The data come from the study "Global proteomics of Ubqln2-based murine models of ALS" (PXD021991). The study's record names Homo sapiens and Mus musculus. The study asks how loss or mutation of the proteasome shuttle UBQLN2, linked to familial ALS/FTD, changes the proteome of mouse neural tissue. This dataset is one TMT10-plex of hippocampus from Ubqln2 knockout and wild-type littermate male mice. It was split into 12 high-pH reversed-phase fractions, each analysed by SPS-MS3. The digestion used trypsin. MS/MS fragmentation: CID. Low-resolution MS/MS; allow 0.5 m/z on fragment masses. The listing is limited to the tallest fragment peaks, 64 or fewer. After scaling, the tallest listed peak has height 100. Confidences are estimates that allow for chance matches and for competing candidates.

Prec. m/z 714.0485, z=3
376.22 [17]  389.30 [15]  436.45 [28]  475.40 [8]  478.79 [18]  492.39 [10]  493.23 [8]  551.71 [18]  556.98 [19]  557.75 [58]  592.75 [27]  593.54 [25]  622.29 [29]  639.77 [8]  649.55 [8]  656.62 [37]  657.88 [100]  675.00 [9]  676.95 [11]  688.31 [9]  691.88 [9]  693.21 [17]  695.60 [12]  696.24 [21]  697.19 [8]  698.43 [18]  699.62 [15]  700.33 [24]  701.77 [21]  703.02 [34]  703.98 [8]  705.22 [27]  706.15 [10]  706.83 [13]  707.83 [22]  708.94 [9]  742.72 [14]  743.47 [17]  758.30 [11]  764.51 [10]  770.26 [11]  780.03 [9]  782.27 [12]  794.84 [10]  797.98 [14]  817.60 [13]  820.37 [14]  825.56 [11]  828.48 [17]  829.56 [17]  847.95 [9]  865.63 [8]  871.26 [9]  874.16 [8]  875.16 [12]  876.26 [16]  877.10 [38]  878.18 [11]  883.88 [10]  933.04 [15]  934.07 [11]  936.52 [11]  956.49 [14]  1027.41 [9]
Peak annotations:
mz,ion
389.30,y_3 +LTR
828.48,y_8
956.49,y_9 +Q
478.79,y_9^2
1027.41,y_10 +A
436.45,b_5^2
557.75,b_7^2 +IE
592.75,b_8^2 +A
933.04,b_15^2
656.62,y_6 or b_9^2
Proposed peptide: [TMT6plex]-FHEIDIEAQDGPGLLTR
Probability: 0.99
Monoisotopic mass: 2139.1163 Da | Mass error: +3.4 ppm | Intensity explained: 22% | Residues the ladder does not order: F1-D5, I6-E7, D10-L14, T16-R17